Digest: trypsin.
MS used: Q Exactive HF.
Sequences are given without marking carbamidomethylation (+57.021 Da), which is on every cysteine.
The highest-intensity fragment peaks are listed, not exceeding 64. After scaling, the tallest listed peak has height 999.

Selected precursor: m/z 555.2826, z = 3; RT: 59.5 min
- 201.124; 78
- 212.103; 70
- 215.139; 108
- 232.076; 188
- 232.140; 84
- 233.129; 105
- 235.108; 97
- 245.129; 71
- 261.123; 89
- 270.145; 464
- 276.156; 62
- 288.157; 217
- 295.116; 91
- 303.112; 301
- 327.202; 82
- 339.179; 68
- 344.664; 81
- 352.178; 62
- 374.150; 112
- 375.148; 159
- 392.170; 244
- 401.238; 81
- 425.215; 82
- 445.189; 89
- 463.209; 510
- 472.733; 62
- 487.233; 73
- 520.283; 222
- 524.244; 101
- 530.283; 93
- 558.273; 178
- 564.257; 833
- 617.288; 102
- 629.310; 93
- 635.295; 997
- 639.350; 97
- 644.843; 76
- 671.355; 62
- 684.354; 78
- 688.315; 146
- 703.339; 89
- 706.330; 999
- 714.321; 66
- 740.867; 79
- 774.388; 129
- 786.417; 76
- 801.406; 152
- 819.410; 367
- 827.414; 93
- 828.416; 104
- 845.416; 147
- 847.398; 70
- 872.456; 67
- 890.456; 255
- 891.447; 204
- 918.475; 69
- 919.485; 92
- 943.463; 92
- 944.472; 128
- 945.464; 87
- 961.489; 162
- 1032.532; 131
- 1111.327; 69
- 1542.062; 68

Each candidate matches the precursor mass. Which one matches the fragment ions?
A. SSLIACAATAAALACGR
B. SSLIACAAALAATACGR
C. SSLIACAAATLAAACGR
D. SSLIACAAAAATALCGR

B, i.e. SSLIACAAALAATACGR. Compare the matched b and y ions: 10 for A, 15 for B, 12 for C and 12 for D.

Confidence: almost certain
Ions assigned: 201.124: internal SL, 232.076: internal AC, 232.140: y(2), 270.145: b(3)-H2O, 288.157: b(3), 303.112: internal ACA, 327.202: internal AAAL, 344.664: y(7)-H2O^2, 374.150: internal ACAA, 375.148: y(3)-NH3, 392.170: y(3), 401.238: b(4), 463.209: y(4), 472.733: y(10)-NH3^2, 564.257: y(5), 617.288: y(6)-H2O, 635.295: y(6), 688.315: y(7)-H2O, 703.339: b(7), 706.330: y(7), 774.388: b(8), 801.406: y(8)-H2O, 819.410: y(8), 827.414: b(9)-H2O, 845.416: b(9), 872.456: y(9)-H2O, 890.456: y(9), 943.463: y(10)-H2O, 944.472: y(10)-NH3, 961.489: y(10), 1032.532: y(11)